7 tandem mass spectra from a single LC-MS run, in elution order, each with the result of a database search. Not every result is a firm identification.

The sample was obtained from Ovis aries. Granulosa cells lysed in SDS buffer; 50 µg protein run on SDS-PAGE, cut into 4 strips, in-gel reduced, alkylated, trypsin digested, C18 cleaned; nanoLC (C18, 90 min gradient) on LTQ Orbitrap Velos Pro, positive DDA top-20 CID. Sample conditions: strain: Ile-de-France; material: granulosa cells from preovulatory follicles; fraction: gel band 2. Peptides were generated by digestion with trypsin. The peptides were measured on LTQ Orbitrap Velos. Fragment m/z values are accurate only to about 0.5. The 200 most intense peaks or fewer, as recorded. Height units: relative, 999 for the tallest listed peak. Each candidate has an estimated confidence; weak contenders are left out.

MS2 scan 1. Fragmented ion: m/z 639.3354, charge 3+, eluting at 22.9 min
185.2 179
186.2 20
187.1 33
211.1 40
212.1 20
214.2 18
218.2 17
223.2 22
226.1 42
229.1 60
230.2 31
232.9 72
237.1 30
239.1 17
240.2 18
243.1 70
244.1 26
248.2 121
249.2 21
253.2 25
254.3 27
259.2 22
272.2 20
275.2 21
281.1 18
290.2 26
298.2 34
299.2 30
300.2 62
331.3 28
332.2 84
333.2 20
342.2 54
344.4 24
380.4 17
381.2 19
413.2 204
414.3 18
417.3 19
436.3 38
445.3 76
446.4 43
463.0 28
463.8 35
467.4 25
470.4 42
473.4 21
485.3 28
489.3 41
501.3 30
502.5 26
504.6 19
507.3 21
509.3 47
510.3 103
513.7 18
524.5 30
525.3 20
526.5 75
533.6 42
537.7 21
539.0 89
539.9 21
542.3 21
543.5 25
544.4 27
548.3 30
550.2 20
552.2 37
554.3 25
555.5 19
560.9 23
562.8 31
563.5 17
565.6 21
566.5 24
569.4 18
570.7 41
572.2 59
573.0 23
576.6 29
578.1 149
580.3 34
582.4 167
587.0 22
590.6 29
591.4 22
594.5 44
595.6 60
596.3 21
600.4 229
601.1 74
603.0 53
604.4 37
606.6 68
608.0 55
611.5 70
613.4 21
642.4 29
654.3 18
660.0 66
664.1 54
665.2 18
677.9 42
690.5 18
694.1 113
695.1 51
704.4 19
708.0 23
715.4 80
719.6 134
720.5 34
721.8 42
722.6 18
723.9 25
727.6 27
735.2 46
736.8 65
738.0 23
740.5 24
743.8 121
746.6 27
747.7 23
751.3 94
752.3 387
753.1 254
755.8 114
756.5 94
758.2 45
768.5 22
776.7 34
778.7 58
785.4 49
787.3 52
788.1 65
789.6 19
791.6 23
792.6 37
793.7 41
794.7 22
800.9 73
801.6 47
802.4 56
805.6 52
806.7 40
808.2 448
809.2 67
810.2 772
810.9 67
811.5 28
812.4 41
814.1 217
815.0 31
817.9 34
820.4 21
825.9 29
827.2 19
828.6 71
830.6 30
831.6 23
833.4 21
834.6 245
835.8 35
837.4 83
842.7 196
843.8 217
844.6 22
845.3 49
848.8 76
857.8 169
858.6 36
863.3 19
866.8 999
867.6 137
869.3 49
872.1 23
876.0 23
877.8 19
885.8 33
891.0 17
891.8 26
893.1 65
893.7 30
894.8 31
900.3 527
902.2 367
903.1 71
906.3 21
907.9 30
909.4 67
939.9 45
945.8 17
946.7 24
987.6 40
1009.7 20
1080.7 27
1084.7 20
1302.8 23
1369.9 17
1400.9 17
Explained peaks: 290.2 (y3 +GDV); 489.3 (y5 +KA); 802.4 (y9); 752.3 (y15++); 810.2 (y16++ +D); 866.8 (y17++ +I); 902.2 (y18++ +A); 185.2 (b2 +LA); 298.2 (b3 +I); 413.2 (b4 +D); 470.4 (b5 +G); 814.1 (b16++); 842.7 (b17++ +G); 900.3 (b18++ +D); 578.1 (y17+++ or b11-NH3++); 600.4 (y6-NH3 or b18+++); 857.8 (y17-H2O++ or y17-NH3++); 414.3 (b4 iso1)
Proposed peptides: {"LAIDGQQ[+0.9840]HHLGGAKKAGDV": "80%", "LAIDGQ[+0.9840]QHHLGGAKKAGDV": "15%"}

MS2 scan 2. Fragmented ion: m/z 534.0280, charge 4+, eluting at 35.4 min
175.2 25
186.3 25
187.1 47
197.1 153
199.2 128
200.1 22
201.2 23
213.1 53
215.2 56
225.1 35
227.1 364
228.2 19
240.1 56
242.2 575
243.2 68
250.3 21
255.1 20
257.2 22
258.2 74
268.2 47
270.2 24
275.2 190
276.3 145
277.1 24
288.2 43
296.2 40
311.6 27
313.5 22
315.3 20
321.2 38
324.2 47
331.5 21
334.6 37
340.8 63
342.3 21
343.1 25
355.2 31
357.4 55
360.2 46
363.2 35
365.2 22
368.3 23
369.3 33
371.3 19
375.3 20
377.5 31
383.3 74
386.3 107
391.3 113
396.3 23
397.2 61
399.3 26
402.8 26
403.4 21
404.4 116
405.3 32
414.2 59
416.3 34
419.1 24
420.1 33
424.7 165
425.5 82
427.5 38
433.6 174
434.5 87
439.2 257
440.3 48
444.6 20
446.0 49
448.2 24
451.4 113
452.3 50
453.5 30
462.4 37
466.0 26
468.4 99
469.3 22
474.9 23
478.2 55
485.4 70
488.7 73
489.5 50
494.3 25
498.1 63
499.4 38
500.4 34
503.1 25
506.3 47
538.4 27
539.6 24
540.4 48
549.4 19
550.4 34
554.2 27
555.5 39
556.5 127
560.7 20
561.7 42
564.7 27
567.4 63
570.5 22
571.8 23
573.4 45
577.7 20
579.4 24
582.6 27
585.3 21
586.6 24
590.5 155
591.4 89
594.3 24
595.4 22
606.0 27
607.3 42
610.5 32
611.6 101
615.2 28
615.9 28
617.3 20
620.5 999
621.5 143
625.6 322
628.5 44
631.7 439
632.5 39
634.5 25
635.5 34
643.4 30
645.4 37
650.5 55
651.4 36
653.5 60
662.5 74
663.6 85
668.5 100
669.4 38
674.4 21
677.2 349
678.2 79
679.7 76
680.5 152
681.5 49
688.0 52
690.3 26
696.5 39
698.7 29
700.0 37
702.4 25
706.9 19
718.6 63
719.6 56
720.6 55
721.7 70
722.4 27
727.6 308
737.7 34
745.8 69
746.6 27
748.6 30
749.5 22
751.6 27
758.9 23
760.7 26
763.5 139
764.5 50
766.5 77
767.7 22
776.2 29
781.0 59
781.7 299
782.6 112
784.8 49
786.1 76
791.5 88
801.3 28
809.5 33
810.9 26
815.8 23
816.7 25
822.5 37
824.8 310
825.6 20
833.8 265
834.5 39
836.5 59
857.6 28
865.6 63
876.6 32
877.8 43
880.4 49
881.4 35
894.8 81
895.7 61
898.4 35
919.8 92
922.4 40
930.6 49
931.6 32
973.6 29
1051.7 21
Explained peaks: 275.2 (y2 +KK); 404.4 (y3 +E); 590.5 (y5 +AD); 433.6 (y7++ +FK); 620.5 (y10++ +C[+57.0215]AE[+14.0157]); 677.2 (y11++ +L); 727.6 (y12++ +T); 833.8 (y14++ +PD); 631.7 (y16+++ +PE); 242.2 (b2 +LK); 468.4 (b4 +PE); 680.5 (b6 +PD); 781.7 (b7 +T); 391.3 (b7++); 894.8 (b8 +L); 386.3 (y3-H2O); 611.6 (y10-H2O++); 451.4 (b4-NH3); 763.5 (b7-H2O or b13-H2O++); 405.3 (y3 iso1); 469.3 (b4 iso1); 681.5 (b6 iso1); 782.6 (b7 iso1)
Proposed peptides: {"LKPEPDTLC[+57.0215]AE[+14.0157]FKADEKK": "65%", "LKPEPDTLC[+57.0215]AEFK[+14.0157]ADEKK": "20%", "other": "15%"}

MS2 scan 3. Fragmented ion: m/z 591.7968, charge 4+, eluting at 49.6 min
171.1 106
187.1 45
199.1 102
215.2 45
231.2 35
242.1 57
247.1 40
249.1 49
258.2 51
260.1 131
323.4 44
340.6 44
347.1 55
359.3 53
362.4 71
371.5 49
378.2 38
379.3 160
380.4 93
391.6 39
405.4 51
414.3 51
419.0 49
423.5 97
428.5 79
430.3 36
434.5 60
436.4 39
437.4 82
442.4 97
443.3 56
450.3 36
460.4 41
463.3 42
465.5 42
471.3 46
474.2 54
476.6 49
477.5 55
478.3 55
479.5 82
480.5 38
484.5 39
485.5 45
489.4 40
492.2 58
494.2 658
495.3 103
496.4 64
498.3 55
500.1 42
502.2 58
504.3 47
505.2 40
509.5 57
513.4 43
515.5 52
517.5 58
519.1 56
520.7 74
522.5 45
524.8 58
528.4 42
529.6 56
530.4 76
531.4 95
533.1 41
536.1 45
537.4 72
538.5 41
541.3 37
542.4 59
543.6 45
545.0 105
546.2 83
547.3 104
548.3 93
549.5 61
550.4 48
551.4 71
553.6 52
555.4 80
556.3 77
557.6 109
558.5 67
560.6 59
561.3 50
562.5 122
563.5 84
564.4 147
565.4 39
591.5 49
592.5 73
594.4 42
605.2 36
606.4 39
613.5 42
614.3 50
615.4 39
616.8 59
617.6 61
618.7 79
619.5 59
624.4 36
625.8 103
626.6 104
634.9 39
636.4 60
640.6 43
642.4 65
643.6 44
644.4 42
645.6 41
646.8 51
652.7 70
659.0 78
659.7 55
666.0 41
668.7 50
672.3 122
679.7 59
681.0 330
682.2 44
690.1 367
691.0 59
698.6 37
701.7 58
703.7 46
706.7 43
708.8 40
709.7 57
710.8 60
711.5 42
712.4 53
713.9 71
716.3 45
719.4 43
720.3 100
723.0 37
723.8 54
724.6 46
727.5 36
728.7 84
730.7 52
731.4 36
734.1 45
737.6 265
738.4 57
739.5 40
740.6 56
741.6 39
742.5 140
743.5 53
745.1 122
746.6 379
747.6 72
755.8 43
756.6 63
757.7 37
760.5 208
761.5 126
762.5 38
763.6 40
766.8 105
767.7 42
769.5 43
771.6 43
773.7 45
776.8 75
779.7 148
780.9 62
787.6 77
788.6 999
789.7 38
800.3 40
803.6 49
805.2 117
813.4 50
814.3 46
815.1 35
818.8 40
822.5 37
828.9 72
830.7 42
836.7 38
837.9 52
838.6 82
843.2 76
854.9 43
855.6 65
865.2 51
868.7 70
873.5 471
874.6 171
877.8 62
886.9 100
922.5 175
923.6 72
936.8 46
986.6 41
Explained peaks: 379.3 (y3 +FGR); 494.2 (y4 +D); 625.8 (y11++); 690.1 (y12++ +Q); 746.6 (y13++ +I); 430.3 (b4); 873.5 (b8); 437.4 (b8++); 986.6 (b9 +I); 562.5 (b15+++); 886.9 (b16++ +S); 681.0 (y12-H2O++); 737.6 (y7 or y13-H2O++); 495.3 (y4 iso1); 874.6 (b8 iso1)
Proposed peptides: {"TE[+14.0157]KGGWTVIQNRQDGSVDFGR": "20%", "TEK[+14.0157]GGWTVIQNRQDGSVDFGR": "15%", "other": "65%"}

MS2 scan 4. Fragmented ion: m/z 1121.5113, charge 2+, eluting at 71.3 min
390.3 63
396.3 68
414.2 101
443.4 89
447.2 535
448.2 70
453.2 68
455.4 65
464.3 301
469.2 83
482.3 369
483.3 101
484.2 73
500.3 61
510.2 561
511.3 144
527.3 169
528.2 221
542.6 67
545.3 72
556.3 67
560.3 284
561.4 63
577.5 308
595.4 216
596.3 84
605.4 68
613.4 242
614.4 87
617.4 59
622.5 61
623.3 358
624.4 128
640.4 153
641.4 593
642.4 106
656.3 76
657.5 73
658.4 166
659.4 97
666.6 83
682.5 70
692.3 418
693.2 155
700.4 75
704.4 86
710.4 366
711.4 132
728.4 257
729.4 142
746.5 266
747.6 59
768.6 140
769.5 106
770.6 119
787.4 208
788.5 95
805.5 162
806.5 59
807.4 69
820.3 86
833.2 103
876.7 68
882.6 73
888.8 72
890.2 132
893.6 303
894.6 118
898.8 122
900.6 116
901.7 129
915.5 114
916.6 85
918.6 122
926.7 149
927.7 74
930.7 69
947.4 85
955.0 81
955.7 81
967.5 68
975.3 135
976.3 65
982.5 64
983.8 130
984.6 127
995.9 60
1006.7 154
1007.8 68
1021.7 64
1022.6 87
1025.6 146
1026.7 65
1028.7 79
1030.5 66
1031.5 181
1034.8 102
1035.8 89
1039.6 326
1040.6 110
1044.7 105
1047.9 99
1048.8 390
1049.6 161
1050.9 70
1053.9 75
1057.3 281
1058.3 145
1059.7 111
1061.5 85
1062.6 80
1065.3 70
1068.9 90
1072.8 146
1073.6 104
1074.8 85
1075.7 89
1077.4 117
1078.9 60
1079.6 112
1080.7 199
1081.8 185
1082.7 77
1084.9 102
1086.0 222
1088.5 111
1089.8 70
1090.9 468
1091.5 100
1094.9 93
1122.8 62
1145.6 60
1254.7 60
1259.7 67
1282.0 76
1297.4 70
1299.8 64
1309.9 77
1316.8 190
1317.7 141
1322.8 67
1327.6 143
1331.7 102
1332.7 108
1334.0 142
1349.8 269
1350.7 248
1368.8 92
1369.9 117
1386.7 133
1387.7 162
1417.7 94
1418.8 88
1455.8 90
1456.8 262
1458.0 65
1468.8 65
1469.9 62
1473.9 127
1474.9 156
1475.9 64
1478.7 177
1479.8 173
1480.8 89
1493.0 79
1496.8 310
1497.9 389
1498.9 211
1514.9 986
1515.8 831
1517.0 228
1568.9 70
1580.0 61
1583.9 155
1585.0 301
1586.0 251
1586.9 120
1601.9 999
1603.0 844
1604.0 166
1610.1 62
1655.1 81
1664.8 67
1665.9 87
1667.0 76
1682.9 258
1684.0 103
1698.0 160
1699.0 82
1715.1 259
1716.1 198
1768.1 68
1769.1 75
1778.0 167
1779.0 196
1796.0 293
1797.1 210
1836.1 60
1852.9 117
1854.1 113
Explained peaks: 390.3 (y3 +NEK); 447.2 (y4 +G); 560.3 (y5 +L); 746.5 (y6 +W); 893.6 (y7 +F); 1044.7 (y8 +E[+21.9819]); 1145.6 (y9 +T); 1259.7 (y10 +N); 1316.8 (y11 +G); 1417.7 (y12 +T); 1514.9 (y13 +P); 1601.9 (y14 +S); 1715.1 (y15 +L); 1028.7 (y18++ +FGH); 1057.3 (y19++ +G); 528.2 (b5); 641.4 (b6 +L); 728.4 (b7 +S); 1349.8 (b13); 1496.8 (b14 +F); 1682.9 (b15 +W); 1796.0 (b16 +L); 1852.9 (b17 +G); 1048.8 (b19++ +NE); 542.6 (y5-H2O); 623.3 (b6-H2O); 710.4 (b7-H2O); 807.4 (b8-H2O); 1079.6 (b11-H2O); 1331.7 (b13-H2O); 1332.7 (b13-NH3); 1478.7 (b14-H2O); 1664.8 (b15-H2O); 1665.9 (b15-NH3); 500.3 (a5); 613.4 (a6); 1468.8 (a14); 926.7 (b9 or y16++); 448.2 (y4 iso1); 561.4 (y5 iso1); 624.4 (b6-H2O iso1); 642.4 (b6 iso1); 711.4 (b7-H2O iso1); 729.4 (b7 iso1); 747.6 (y6 iso1); 894.6 (y7 iso1); 1317.7 (y11 iso1); 1350.7 (b13 iso1); 1418.8 (y12 iso1); 1479.8 (b14-H2O iso1); 1515.8 (y13 iso1); 1603.0 (y14 iso1); 1667.0 (b15-NH3 iso1); 1684.0 (b15 iso1); 1716.1 (y15 iso1); 1797.1 (b16 iso1); 1854.1 (b17 iso1)
Proposed peptides: {"EGFGHLSPTGNTEFWLGNEK and a sodium ion in place of a proton (+21.982 Da), position not fixed by the fragments": "90%"}

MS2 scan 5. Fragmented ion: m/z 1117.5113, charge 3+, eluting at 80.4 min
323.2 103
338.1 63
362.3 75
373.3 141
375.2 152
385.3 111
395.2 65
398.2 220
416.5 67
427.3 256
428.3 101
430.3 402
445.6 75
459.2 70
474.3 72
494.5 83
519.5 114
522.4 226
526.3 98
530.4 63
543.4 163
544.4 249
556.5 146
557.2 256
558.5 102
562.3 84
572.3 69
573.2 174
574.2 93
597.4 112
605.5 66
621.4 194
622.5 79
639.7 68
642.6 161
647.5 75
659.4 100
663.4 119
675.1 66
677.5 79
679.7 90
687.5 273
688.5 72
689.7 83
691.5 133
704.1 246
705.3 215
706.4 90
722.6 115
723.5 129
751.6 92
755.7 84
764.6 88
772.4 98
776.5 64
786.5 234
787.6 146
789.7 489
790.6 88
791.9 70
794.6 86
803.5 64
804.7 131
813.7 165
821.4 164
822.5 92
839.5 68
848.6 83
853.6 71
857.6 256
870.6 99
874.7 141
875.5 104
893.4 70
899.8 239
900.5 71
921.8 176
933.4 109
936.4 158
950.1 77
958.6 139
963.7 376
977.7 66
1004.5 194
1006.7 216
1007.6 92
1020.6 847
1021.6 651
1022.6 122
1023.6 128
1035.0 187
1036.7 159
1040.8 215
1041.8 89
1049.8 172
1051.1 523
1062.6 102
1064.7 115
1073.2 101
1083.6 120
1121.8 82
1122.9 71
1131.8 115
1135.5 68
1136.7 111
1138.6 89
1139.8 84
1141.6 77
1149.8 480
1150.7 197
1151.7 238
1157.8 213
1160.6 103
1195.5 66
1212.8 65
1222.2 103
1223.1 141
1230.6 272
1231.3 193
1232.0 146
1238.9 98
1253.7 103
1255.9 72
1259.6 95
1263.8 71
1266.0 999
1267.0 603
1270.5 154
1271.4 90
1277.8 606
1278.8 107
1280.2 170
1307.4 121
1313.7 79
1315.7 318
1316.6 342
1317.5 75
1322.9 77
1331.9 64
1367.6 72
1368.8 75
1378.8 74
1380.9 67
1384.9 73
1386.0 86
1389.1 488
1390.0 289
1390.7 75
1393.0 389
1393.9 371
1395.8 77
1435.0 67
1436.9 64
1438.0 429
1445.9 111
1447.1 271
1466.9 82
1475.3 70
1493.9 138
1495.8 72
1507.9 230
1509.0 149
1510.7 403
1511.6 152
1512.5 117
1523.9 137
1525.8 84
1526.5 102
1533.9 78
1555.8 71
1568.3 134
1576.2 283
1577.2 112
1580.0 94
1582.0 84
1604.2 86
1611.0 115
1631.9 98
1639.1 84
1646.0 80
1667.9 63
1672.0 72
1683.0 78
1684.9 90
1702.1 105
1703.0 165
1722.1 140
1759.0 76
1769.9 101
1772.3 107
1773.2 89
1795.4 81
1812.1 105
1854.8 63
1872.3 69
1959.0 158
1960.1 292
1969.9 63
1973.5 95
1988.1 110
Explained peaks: 430.3 (y4); 543.4 (y5 +L); 642.6 (y6 +V); 789.7 (y7 +F); 963.7 (y8 +C[+71.0371]); 1020.6 (y9 +G); 1149.8 (y10 +E); 1277.8 (y11 +K); 639.7 (y11++); 1393.0 (y12 +D); 1507.9 (y13 +D); 1969.9 (y17); 1049.8 (y18++ +K); 1266.0 (y22++); 1389.1 (y24++ +FV); 1445.9 (y25++ +N); 1510.7 (y26++ +E); 1051.1 (y27+++ +M); 722.6 (b6); 821.4 (b7 +V); 1138.6 (b10 +AFV); 1253.7 (b11 +D); 691.5 (b12++ +K); 1959.0 (b17); 1525.8 (b26++); 1131.8 (y10-H2O); 803.5 (b7-H2O); 1523.9 (b13-H2O); 790.6 (y7 iso1); 822.5 (b7 iso1); 1021.6 (y9 iso1); 1150.7 (y10 iso1); 1278.8 (y11 iso1); 1393.9 (y12 iso1); 1509.0 (y13 iso1)
Proposed peptides: {"TVMENFVAFVDKC[+57.0215]C[+57.0215]AADDKEGC[+71.0371]FVLEGPK": "70%", "other": "30%"}

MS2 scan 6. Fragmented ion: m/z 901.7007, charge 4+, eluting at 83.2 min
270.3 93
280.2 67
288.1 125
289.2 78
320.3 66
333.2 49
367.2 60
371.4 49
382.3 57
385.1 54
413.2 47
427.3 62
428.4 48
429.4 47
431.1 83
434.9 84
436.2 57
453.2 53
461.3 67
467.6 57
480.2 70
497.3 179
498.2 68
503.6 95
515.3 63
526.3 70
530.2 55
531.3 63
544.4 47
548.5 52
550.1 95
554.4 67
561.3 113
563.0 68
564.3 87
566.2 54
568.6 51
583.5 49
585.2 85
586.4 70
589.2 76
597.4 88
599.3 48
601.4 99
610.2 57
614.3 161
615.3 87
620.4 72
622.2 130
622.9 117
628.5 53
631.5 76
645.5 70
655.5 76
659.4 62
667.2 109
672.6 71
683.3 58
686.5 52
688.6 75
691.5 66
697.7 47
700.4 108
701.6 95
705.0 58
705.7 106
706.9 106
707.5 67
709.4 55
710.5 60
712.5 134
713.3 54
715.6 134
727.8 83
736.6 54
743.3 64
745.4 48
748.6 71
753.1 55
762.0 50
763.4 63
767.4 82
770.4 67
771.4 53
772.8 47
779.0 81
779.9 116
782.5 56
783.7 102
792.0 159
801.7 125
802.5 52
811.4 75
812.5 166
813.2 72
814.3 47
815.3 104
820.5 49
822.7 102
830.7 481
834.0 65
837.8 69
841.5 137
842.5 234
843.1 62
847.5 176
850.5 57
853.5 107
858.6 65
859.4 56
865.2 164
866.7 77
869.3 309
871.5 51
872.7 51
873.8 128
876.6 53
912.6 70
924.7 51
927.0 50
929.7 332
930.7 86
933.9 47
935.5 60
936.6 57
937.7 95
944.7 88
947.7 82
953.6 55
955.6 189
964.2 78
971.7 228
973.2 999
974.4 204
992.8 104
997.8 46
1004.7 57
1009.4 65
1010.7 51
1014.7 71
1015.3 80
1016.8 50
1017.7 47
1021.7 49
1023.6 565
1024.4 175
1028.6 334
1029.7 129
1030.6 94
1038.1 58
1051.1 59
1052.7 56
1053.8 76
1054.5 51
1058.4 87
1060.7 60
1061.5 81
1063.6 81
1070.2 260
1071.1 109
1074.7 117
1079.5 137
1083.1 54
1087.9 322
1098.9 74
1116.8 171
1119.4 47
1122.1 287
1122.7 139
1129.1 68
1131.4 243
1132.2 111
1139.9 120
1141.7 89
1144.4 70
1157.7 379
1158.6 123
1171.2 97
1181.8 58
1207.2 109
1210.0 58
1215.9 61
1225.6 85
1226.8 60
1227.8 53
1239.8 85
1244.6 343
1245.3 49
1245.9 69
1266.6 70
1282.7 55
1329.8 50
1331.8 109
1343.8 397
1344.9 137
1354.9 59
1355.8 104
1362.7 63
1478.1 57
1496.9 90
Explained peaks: 333.2 (y2 +WK); 688.6 (y5 +KNI); 801.7 (y6 +L); 929.7 (y7 +Q); 792.0 (y12++); 973.2 (y16++); 1023.6 (y17++ +T); 1087.9 (y18++ +Q); 1131.4 (y19++ +S); 544.4 (b5); 700.4 (b6 +R); 1028.6 (b9 +N[+0.9840]NV); 1157.7 (b10 +E); 1244.6 (b11 +S); 622.9 (b11++); 1343.8 (b12 +V); 830.7 (b15++ +SQT); 865.2 (b16-H2O++); 930.7 (y7 iso1); 1029.7 (b9 iso1); 1158.6 (b10 iso1); 1344.9 (b12 iso1)
Proposed peptides: {"SVEDLRN[+0.9840]NVESVSQTSSSTFEYITQLKNIWK": "60%", "SVEDLRNN[+0.9840]VESVSQTSSSTFEYITQLKNIWK": "35%"}

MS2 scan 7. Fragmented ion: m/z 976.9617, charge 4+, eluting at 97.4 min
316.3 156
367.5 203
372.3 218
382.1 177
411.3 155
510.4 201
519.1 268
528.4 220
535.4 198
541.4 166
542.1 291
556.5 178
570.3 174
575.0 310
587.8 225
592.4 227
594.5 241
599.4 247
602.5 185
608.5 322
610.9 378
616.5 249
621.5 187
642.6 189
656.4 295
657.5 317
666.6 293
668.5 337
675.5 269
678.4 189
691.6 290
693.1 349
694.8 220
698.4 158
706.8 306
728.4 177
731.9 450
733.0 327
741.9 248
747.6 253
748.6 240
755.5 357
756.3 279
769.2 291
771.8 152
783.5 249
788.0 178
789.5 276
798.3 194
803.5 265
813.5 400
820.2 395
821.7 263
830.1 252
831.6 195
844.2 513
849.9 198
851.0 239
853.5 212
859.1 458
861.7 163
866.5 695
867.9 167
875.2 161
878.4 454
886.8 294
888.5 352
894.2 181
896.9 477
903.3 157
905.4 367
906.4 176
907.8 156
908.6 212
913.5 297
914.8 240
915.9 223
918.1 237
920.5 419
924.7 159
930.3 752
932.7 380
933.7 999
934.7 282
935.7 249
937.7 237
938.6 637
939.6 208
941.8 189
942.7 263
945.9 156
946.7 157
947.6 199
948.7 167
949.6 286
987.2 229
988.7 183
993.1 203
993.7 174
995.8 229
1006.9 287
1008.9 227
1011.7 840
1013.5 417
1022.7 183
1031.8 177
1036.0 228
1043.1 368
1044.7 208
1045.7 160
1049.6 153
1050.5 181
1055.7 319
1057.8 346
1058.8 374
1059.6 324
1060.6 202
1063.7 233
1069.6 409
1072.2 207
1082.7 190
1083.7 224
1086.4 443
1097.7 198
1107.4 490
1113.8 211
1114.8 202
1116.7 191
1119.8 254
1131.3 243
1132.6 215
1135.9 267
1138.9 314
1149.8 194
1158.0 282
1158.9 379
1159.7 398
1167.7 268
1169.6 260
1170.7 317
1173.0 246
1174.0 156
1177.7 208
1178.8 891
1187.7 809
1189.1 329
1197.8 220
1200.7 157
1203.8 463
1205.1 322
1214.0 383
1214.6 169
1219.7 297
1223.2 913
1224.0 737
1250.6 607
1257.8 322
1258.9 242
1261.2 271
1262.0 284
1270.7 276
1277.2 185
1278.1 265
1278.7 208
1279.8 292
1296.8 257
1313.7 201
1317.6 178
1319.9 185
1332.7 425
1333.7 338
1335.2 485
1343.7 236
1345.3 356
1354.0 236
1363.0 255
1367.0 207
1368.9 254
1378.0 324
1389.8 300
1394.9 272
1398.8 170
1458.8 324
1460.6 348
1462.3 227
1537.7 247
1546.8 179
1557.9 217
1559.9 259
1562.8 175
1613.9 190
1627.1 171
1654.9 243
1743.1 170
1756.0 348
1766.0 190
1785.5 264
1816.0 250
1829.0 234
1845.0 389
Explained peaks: 668.5 (y6); 755.5 (y7 +S); 1011.7 (y10 +GAQ); 1158.9 (y11 +F); 1257.8 (y12 +V); 1394.9 (y13 +D[+21.9819]); 1557.9 (y14 +Y); 1187.7 (y21++); 1223.2 (y22++ +A); 1343.7 (y24++ +LQ); 657.5 (b6); 933.7 (b8 +YL); 575.0 (b10++ +SQ); 1219.7 (b11 +A); 1332.7 (b12 +L); 316.3 (a3); 934.7 (b8 iso1); 1258.9 (y12 iso1); 1333.7 (b12 iso1)
Proposed peptides: {"DLDKANYLSQALQAGTVWVNC[+57.0215]YDVFGAQSPFGGYK plus a sodium ion in place of a proton (+21.982 Da), site not determined": "40%", "other": "60%"}